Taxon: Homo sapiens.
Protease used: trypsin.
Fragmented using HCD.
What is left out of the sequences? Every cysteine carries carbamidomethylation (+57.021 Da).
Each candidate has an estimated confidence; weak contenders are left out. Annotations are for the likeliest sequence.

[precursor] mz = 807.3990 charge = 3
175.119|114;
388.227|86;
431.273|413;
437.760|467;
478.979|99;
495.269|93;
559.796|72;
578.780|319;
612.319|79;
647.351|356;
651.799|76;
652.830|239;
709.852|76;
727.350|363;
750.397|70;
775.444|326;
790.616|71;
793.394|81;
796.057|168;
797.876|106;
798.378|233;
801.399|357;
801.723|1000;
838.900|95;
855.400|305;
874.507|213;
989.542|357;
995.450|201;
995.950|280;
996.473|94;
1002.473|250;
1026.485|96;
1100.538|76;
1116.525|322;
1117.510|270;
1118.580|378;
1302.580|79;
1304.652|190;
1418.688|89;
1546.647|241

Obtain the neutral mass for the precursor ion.
2419.175 Da; that is (m/z − 1.00728) times 3.

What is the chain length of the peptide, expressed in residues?
It has 21 residues.

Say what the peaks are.
y1 at 175.119, y3 at 431.273, y5 at 647.351, y6 at 775.444, y6^2 at 388.227, y7 at 874.507, y7^2 at 437.760, y8 at 989.542, y8^2 at 495.269, y9 at 1118.580, y9^2 at 559.796, y10 at 1304.652, y10^2 at 652.830, y11 at 1418.688, y11^2 at 709.852, b7 at 612.319, b8 at 727.350, b9 at 855.400, b10 at 1002.473, b11 at 1116.525, b12 at 1302.580, b12^2 at 651.799, b14 at 1546.647, b18^2 at 995.450, y13-NH3^2 at 838.900, precursor-H2O^3 at 801.399, precursor-NH3^3 at 801.723, b18^2 M+1 at 995.950

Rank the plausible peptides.
GGVRGGQDQFNWEDVKTDKQR (99%)

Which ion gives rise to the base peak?
The ion observed at m/z 801.723 is precursor-NH3^3. It represents the whole peptide after loss of ammonia.

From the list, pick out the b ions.
b7, b8, b9, b10, b11, b12, b14 and b18.